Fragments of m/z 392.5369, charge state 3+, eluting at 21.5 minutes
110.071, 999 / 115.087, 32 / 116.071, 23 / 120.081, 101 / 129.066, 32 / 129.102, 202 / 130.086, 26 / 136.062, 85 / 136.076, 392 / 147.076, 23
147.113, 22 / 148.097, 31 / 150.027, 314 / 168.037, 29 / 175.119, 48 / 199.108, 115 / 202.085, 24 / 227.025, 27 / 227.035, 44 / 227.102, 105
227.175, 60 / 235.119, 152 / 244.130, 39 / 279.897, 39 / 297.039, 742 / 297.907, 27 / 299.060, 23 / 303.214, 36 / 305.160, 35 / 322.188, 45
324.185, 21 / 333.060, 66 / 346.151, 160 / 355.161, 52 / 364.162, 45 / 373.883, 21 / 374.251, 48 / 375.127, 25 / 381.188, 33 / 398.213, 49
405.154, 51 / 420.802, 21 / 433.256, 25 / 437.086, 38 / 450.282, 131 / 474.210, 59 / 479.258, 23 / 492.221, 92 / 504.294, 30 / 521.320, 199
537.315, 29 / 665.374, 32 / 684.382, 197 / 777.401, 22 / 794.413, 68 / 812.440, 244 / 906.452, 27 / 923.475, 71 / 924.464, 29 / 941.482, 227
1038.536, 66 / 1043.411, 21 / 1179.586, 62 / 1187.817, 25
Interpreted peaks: 322.188 (y2 +RF); 450.282 (y3 +K); 521.320 (y4 +A); 684.382 (y5 +Y); 812.440 (y6 +Q); 941.482 (y7 +E); 1038.536 (y8 +P); 235.119 (b2 +HP); 364.162 (b3 +E); 492.221 (b4 +Q); 305.160 (y2-NH3); 433.256 (y3-NH3); 504.294 (y4-NH3); 398.213 (y6-NH3 2+); 923.475 (y7-H2O); 924.464 (y7-NH3); 346.151 (b3-H2O); 474.210 (b4-H2O); 199.108 (int(PE-CO)); 227.102 (int(PE)); 355.161 (int(PEQ)); 110.071 (immonium H); 120.081 (immonium F); 136.076 (immonium Y)
Possible peptides:
- HPEQYAKRF [confident, 99%]
Mods: none
Precursor error: +0.4 ppm
Intensity explained: 59%
Measured neutral mass: 1174.589 Da
Order not shown by the fragments: R8-F9

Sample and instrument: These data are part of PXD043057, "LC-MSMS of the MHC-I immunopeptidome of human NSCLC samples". Sample from Homo sapiens. The sample: material: lung tumor tissue; clinical group: non-small cell lung carcinoma; extract: MHC class I immunoprecipitation (W6/32), eluted peptides. Peptides analyzed as is, no protease digest. Instrument used: orbitrap.